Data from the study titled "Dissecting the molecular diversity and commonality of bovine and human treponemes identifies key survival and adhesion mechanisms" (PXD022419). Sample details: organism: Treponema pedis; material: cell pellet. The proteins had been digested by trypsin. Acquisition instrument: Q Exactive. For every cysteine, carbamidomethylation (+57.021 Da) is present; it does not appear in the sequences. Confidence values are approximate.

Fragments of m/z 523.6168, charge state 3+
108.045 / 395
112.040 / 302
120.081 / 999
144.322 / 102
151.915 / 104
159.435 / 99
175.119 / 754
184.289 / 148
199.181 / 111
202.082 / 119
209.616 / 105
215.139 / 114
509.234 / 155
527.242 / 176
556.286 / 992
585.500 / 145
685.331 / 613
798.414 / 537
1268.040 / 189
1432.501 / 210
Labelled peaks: {"Imm-F": 120.08, "y4": 556.29, "y1": 175.12, "y5": 685.33, "y6": 798.41, "b5-H2O": 527.24, "NS internal": 202.08, "TI internal": 215.14}
Interpretation: ETINSLLLESFFR - 0.90
Mods: none
Elemental formula: C72H113N17O22
Monoisotopic mass: 1567.8246 Da
Intensity explained: 68%
Cleavages seen: 4 of 12
Source protein: Uncharacterized protein (TPE_1808, S5ZNU5)
Position in protein: 64-76